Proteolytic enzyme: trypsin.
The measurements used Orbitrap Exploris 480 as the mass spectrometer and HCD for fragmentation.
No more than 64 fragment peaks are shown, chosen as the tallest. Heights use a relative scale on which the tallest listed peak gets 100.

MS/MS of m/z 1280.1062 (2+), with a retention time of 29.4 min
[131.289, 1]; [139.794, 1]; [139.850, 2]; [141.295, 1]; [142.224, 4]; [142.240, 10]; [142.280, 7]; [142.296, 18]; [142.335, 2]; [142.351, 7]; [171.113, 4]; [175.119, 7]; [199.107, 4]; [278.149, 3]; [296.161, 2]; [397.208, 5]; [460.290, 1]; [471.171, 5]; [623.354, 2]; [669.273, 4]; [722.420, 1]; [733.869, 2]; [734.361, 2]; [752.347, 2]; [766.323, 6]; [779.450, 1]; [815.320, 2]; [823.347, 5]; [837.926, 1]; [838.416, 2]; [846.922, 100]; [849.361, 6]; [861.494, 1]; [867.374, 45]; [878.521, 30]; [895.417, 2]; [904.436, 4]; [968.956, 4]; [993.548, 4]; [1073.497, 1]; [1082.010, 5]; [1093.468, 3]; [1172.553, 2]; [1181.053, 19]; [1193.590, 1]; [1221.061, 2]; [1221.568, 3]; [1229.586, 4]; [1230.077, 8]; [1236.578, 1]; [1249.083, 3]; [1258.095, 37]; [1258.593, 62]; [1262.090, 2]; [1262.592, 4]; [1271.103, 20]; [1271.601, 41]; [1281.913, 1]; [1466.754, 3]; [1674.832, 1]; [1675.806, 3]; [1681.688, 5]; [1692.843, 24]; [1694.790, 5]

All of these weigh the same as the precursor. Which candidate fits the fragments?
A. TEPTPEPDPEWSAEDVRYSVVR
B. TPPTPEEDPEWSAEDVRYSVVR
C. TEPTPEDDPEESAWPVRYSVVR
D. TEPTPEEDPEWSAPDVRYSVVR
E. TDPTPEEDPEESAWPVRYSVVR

Choice B (TPPTPEEDPEWSAEDVRYSVVR).

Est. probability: 0.99
Explained peaks: 846.922 = y14 2+; 867.374 = b8; 1271.601 = precursor-NH3 2+; 878.521 = y7; 1692.843 = y14; 1271.103 = precursor-H2O 2+; 1181.053 = y20 2+; 1230.077 = y21 2+ iso1; 175.119 = y1; 849.361 = b8-H2O; 397.208 = b4; 1681.688 = b15; 471.171 = int. PEED; 1082.010 = y18 2+; 1229.586 = y21 2+; 171.113 = a2; 669.273 = int. PTPEED; 904.436 = y15 2+; 968.956 = y16 2+; 993.548 = y8; 199.107 = b2; 1221.568 = y21-NH3 2+ iso1; 1675.806 = y14-NH3; 1093.468 = b10; 278.149 = b3-H2O; 838.416 = y14-NH3 2+; 752.347 = b7; 623.354 = y5; 296.161 = b3; 733.869 = y12 2+; 1221.061 = y21-NH3 2+; 861.494 = y7-NH3; 1674.832 = y14-H2O; 460.290 = y4; 779.450 = y6; 1073.497 = y18-NH3 2+